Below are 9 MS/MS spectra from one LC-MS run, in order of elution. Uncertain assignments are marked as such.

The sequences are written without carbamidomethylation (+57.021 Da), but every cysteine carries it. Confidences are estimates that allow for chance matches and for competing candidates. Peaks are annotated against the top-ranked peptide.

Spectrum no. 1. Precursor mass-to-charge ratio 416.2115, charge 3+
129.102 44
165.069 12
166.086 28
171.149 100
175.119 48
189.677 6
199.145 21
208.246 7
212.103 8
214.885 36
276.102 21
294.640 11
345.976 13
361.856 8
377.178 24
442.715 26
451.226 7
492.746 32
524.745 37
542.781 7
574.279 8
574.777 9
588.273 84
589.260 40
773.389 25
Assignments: y1 175.119, y3 377.178, y5 588.273, y5++ 294.640, y7 773.389, y8++ 451.226, y9++ 524.745, y10++ 574.279, b2 199.145, y8-NH3++ 442.715, y9-CH4SO++ 492.746, a2 171.149, int PN 212.103, int M(ox)Q 276.102, y10++ isotope 574.777
Likeliest peptide: VVM(ox)QGKPNSN(deam)R - 98%
Intensity explained: 70%; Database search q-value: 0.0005; Protein: Hemicentin-1 (HMCN1, A0A2B4SKM3); Species: Stylophora pistillata; Observed mass: 1245.613 Da

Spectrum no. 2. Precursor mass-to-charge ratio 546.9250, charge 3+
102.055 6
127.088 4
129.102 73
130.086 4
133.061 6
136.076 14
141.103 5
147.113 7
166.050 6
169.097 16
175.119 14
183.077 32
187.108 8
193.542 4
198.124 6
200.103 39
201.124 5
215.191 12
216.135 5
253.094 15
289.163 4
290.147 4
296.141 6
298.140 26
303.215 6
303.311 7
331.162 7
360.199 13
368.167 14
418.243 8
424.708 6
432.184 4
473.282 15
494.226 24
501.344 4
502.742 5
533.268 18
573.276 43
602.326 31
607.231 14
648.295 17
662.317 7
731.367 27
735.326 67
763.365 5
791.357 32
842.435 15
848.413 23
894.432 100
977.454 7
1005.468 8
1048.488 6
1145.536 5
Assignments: none
Likeliest peptide: unidentified
Observed mass: 1637.753 Da

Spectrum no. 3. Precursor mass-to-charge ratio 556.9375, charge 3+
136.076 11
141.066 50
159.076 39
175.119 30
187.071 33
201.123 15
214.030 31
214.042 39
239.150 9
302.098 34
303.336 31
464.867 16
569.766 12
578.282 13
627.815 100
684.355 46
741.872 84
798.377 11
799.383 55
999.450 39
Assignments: y1 175.119, y8 999.450, y9++ 578.282, y10++ 627.815, y11++ 684.355, y12++ 741.872, y13++ 799.383, b2 187.071, b3 302.098, y9-NH3++ 569.766, a2 159.076, imm Y 136.076
Likeliest peptide: ADDIVRPGQN(deam)YTYR - 70%; alternatively ADDIVRPGQ(deam)NYTYR - 25%
Protein: Hephaestin (HEPH, A0A2B4SD74); Species: Stylophora pistillata; Observed mass: 1667.791 Da

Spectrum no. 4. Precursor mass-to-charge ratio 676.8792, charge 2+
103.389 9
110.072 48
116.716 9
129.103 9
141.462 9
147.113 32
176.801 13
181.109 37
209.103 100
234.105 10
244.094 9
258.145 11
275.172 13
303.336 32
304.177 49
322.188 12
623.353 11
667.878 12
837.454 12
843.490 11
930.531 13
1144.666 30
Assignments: y1 147.113, y2 275.172, y7 843.490, y8 930.531, y10 1144.666, b2 209.103, b3 322.188, b6 623.353, b8 837.454, y1-H2O 129.103, y2-NH3 258.145, b3-H2O 304.177, a2 181.109, precursor-H2O++ 667.878, int N(deam)Q 244.094, imm H 110.072
Likeliest peptide: HALTSLVN(deam)QIQK - 90%; alternatively HALTSLVNQ(deam)IQK - 5%
Intensity explained: 83%; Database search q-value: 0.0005; Protein: Uncharacterized protein (AWC38_SpisGene4292, A0A2B4SPA7); Species: Stylophora pistillata; Observed mass: 1351.744 Da

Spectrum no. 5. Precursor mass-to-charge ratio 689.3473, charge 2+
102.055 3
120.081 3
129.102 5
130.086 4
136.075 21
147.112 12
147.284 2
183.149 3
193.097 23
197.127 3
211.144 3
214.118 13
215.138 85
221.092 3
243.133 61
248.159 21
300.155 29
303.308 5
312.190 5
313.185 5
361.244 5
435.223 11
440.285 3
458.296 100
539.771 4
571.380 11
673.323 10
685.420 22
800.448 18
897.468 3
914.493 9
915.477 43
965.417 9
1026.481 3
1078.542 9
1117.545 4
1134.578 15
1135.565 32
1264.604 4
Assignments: y1 147.112, y2 248.159, y7 800.448, y8 915.477, y9 1078.542, y9++ 539.771, y10 1135.565, y11 1264.604, b2 243.133, b3 300.155, y1-H2O 129.102, y1-NH3 130.086, y8-H2O 897.468, y10-H2O 1117.545, a2 215.138, int LP-CO 183.149, int GY-CO 193.097, int PV 197.127, int LP 211.144, int GY 221.092, imm E 102.055, imm Y 136.075
Likeliest peptide: LEGYN(deam)NELPVTK - 95%
Intensity explained: 63%; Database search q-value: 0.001; Protein: Neurexin-like protein (M1SN50); Species: Stylophora pistillata; Observed mass: 1376.680 Da

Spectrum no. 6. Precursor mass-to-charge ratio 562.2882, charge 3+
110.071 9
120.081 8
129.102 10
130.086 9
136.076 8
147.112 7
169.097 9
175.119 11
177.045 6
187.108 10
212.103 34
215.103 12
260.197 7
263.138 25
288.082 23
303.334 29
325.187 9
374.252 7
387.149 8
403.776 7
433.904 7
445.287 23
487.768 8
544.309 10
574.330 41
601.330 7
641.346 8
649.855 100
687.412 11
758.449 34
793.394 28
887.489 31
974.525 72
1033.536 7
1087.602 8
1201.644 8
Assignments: y1 175.119, y3 374.252, y8 887.489, y9 974.525, y9++ 487.768, y10 1087.602, y10++ 544.309, y11 1201.644, y11++ 601.330, y12++ 649.855, y15++ 793.394, b2 215.103, b4 387.149, y12-NH3++ 641.346, a2 187.108, int PN 212.103, int DGN(deam) 288.082, int PNL 325.187
Likeliest peptide: VDGN(deam)PNLSAALEEAKR - 90%
Intensity explained: 60%; Protein: Thrombospondin-like protein (M1TA62); Species: Stylophora pistillata; Observed mass: 1683.843 Da

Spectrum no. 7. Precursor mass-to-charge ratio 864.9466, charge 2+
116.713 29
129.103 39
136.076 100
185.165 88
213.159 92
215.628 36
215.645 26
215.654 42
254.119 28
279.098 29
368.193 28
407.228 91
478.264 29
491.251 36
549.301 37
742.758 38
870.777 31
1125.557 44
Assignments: y3 407.228, y4 478.264, y5 549.301, y10 1125.557, b2 213.159, b4 491.251, y1-H2O 129.103, a2 185.165, int YN(deam) 279.098, int PQAA 368.193, imm Y 136.076
Likeliest peptide: LVYN(deam)ISYTPQAAPYK - 85%
Intensity explained: 73%; Protein: Protein dachsous (ds, A0A2B4RUG8); Species: Stylophora pistillata; Observed mass: 1727.879 Da

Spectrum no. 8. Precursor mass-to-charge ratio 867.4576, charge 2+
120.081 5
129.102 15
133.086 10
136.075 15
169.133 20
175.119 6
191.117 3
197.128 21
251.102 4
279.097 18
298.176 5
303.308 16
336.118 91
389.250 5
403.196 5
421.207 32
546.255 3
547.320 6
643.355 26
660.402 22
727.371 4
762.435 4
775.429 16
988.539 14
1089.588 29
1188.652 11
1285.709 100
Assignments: y1 175.119, y3 389.250, y5 547.320, y6 660.402, y7 775.429, y9 988.539, y10 1089.588, y11 1188.652, y12 1285.709, y12++ 643.355, b2 279.097, b3 336.118, b5 546.255, a2 251.102, int PV-CO 169.133, int PV 197.128, int PVT 298.176, imm Y 136.075
Likeliest peptide: YDGLPVTNVN(deam)LSATLR - 98%
Intensity explained: 81%; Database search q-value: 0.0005; Protein: Uncharacterized protein (AWC38_SpisGene4534, A0A2B4SQ90); Species: Stylophora pistillata; Observed mass: 1732.901 Da

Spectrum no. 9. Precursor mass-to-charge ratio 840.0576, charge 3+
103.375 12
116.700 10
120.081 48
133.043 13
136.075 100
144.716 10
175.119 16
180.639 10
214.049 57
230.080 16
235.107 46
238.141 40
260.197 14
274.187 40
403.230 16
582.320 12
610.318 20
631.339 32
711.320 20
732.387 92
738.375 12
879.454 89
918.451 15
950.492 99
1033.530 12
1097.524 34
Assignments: y1 175.119, y2 274.187, y3 403.230, y5 631.339, y6 732.387, y7 879.454, y8 950.492, y9 1097.524, b7 610.318, b9 738.375, y9-CH4SO 1033.530, a7 582.320, int AY 235.107, imm F 120.081, imm Y 136.075
Likeliest peptide: LN(deam)GGGPLGAYNENYM(ox)AFTLDEVR - 90%
Intensity explained: 76%; Protein: Uncharacterized protein (AWC38_SpisGene13927, A0A2B4RVF2); Species: Stylophora pistillata; Observed mass: 2517.151 Da

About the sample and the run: Species: Stylophora pistillata. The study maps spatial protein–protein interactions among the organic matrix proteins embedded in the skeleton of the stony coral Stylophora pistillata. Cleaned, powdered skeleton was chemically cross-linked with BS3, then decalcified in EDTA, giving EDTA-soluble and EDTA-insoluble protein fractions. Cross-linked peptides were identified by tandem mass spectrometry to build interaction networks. Conditions of this sample: material: skeleton (cleaned skeletal powder); treatment: BS3 cross-linking; extract: EDTA-soluble skeletal organic matrix. For digestion, trypsin was used. The instrument used was Q Exactive HF.